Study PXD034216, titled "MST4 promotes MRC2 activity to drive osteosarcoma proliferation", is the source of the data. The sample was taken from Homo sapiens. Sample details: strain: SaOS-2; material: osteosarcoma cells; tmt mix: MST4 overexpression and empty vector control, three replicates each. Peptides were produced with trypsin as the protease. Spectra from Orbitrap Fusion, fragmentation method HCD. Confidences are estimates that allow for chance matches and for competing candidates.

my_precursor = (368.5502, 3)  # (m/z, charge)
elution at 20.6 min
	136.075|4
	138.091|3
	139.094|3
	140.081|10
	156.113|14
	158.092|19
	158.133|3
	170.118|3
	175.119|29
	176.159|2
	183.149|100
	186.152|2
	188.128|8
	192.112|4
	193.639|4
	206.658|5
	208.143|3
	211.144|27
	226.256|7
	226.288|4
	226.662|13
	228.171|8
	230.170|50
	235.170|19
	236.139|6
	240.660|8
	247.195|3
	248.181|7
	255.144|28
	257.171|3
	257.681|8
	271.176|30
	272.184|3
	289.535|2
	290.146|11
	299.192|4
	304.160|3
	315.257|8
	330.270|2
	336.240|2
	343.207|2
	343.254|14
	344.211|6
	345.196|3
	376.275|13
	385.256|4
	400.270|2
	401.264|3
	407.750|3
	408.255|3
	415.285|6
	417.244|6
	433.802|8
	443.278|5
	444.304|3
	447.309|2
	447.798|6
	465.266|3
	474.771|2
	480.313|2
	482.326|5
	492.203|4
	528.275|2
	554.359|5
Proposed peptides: {"[TMT6plex]-RLLSDDR": "60%"}
Peaks accounted for:
	136.075|4 ?
	138.091|3 ?
	139.094|3 ?
	140.081|10 ?
	156.113|14 ?
	158.092|19 y1-NH3
	158.133|3 ?
	170.118|3 ?
	175.119|29 y1
	176.159|2 ?
	183.149|100 ?
	186.152|2 ?
	188.128|8 ?
	192.112|4 ?
	193.639|4 b1(2+)
	206.658|5 ?
	208.143|3 ?
	211.144|27 ?
	226.256|7 ?
	226.288|4 ?
	226.662|13 ?
	228.171|8 ?
	230.170|50 intact tag
	235.170|19 ?
	236.139|6 ?
	240.660|8 ?
	247.195|3 ?
	248.181|7 ?
	255.144|28 ?
	257.171|3 ?
	257.681|8 ?
	271.176|30 ?
	272.184|3 ?
	289.535|2 ?
	290.146|11 y2
	299.192|4 ?
	304.160|3 ?
	315.257|8 ?
	330.270|2 ?
	336.240|2 ?
	343.207|2 ?
	343.254|14 ?
	344.211|6 ?
	345.196|3 ?
	376.275|13 ?
	385.256|4 ?
	400.270|2 ?
	401.264|3 ?
	407.750|3 b5(2+)
	408.255|3 ?
	415.285|6 ?
	417.244|6 ?
	433.802|8 ?
	443.278|5 ?
	444.304|3 ?
	447.309|2 ?
	447.798|6 ?
	465.266|3 b6(2+)
	474.771|2 ?
	480.313|2 ?
	482.326|5 b2-NH3
	492.203|4 y4
	528.275|2 ?
	554.359|5 ?